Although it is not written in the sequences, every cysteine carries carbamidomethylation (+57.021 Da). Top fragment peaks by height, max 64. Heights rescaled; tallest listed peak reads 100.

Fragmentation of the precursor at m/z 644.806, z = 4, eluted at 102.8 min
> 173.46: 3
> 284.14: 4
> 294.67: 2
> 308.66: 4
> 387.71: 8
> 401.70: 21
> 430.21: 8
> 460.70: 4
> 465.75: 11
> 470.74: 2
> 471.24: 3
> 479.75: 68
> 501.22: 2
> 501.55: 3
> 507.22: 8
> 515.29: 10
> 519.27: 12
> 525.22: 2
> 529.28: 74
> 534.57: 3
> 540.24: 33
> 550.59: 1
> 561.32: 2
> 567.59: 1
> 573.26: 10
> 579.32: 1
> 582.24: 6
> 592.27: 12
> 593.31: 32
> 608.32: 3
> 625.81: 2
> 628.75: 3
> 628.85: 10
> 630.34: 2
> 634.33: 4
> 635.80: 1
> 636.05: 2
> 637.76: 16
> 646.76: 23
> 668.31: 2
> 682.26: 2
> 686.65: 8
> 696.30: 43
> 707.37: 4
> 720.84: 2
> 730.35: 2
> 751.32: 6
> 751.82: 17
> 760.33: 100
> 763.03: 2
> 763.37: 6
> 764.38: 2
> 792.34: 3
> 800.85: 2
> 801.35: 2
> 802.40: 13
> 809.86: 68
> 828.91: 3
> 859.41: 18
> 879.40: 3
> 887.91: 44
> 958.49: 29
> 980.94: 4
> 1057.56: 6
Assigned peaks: y5 668.31 | y7 2+ +N[+0.9840]H 460.70 | y8 2+ +E 525.22 | y9 2+ +N 582.24 | y10 2+ +E 646.76 | y11 2+ +V 696.30 | y12 2+ +Q 760.33 | y12 3+ 507.22 | y13 2+ +V 809.86 | y13 3+ 540.24 | y14 3+ +V 573.26 | y15 2+ +G 887.91 | y15 3+ 592.27 | y16 2+ +W 980.94 | y17 3+ +P 686.65 | b4 519.27 | b5 2+ +P 308.66 | b6 +W 802.40 | b6 2+ 401.70 | b7 2+ +G 430.21 | b8 +V 958.49 | b8 2+ 479.75 | b9 +V 1057.56 | b9 2+ 529.28 | b10 2+ +Q 593.31 | b12 2+ +VE 707.37 | b14 2+ +NE 828.91 | y10-H2O 2+ 637.76 | y12-H2O 2+ 751.32 | y12-NH3 2+ 751.82 | y13-H2O 2+ 800.85 | y13-NH3 2+ 801.35 | y15-NH3 2+ 879.40 | b8-H2O 2+ 470.74 | b8-NH3 2+ 471.24 | b11-NH3 2+ 634.33 | parent 3+ 859.41 | int(PW) 284.14
Call: ARQYPWGVVQVENEN[+0.9840]HCDFVK (prob. 95%)
PTMs: deamidation on N15
Calculated monoisotopic mass: 2575.1914 Da
Precursor neutral mass: 2575.195 Da
Order not shown by the fragments: A1-Y4, N15-H16, C17-K21

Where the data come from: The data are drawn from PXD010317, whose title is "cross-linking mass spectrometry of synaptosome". Organism(s): Mus musculus. Sample details: run type: fraction series; strain: C57BL/6; material: hippocampus; extract: synaptosome fraction; treatment: DSSO cross-linking; fraction: SCX fraction 19. Cleavage enzyme: trypsin. MS instrument: LTQ Orbitrap Elite | fragmentation: CID.